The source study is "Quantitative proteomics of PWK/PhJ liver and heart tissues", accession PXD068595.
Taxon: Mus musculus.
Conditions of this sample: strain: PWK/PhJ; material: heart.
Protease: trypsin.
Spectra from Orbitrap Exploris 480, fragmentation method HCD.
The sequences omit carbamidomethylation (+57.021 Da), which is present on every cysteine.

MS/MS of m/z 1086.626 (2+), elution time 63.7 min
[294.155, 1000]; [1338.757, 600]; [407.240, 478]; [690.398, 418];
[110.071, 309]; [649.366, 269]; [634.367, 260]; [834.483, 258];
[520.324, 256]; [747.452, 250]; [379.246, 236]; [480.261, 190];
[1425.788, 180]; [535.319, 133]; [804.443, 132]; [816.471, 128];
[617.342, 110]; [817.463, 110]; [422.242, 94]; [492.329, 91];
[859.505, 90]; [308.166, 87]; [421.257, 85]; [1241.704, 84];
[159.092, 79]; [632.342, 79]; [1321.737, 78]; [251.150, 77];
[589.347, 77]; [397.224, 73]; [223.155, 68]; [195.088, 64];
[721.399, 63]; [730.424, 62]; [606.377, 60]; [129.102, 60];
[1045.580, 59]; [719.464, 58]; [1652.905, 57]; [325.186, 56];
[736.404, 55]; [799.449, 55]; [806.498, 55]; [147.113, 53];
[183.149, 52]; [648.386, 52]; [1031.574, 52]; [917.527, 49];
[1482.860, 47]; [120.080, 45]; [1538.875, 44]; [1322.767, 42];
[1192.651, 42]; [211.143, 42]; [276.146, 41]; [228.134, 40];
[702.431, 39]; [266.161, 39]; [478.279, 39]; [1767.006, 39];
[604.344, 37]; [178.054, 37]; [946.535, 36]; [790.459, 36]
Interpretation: VGHILNLSPPLNLNPLWFK
P(correct): 0.99
Could also be: none
Elemental formula: C105H162N26O24 | Share of listed intensity explained: 85% | Bonds covered: 14 of 18 | Residues the ladder does not order: V1-H3, P10-L11, W17-F18
Peaks accounted for: 110.071 imm H | 120.080 imm F | 129.102 a2 | 147.113 y1 | 159.092 imm W | 183.149 int(PL-CO) | 195.088 int(GH) | 211.143 int(PL) | 223.155 int(HI-CO) | 228.134 int(LN) | 251.150 int(HI) | 266.161 a3 | 276.146 b3-H2O | 294.155 b3 | 325.186 int(PLN) | 379.246 a4 | 397.224 int(PLW) | 407.240 b4 | 421.257 int(GHIL) | 422.242 int(PPLN) | 478.279 int(HILN) | 480.261 y3 | 492.329 a5 | 520.324 b5 | 606.377 a6 | 617.342 b6-NH3 | 634.367 b6 | 649.366 int(PPLNLN) | 690.398 y5 | 730.424 b7-NH3 | 747.452 b7 | 790.459 b15++ | 804.443 y6 | 816.471 b8-H2O | 817.463 b8-NH3 | 834.483 b8 | 917.527 y7 | 1031.574 y8 | 1241.704 y10 | 1321.737 y11-NH3 | 1338.757 y11 | 1425.788 y12 | 1538.875 y13 | 1652.905 y14